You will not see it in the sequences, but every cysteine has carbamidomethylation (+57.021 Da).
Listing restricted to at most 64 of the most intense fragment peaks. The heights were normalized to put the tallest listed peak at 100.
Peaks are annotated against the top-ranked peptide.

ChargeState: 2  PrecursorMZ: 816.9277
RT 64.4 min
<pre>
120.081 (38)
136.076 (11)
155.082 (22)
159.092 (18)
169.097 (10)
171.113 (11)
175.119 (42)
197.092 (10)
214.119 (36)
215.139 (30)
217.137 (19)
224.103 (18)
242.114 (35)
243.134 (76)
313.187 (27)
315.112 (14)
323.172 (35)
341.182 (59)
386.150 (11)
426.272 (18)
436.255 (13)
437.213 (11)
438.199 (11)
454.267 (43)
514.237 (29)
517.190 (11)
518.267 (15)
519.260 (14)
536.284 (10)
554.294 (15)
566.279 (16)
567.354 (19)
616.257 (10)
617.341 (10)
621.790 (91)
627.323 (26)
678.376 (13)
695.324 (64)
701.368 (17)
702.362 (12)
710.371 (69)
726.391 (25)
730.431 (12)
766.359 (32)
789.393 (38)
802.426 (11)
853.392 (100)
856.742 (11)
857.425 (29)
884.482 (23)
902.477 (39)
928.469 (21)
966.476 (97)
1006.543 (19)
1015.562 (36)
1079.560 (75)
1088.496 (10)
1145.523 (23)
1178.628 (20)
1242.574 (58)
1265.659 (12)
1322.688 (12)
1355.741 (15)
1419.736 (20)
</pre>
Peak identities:
175.119  y1
197.092  b2-NH3
214.119  b2
224.103  int. PGS-H2O
242.114  int. PGS
341.182  int. PGSV
437.213  b5-H2O
438.199  b5-NH3
454.267  int. PGSVI
536.284  b6-H2O
554.294  b6
566.279  y4
567.354  int. PGSVIL
678.376  y13-CH4SO^2
695.324  y5
701.368  y13-H2O^2
702.362  y6-CH4SO
710.371  y13^2
766.359  y6
789.393  y7-CH4SO
853.392  y7
902.477  y8-CH4SO
966.476  y8
1015.562  y9-CH4SO
1079.560  y9
1178.628  y10
1265.659  y11
1322.688  y12
1355.741  y13-CH4SO
1419.736  y13
Shortlist:
1. VNPGSVILSAEMM[Oxidation]LR - 60%
2. VNPGSVILSAEM[Oxidation]MLR - 40%

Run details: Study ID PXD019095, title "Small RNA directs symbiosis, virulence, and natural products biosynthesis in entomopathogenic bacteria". Sample: Photorhabdus laumondii. Proteolytic enzyme: trypsin. The instrument was Q Exactive.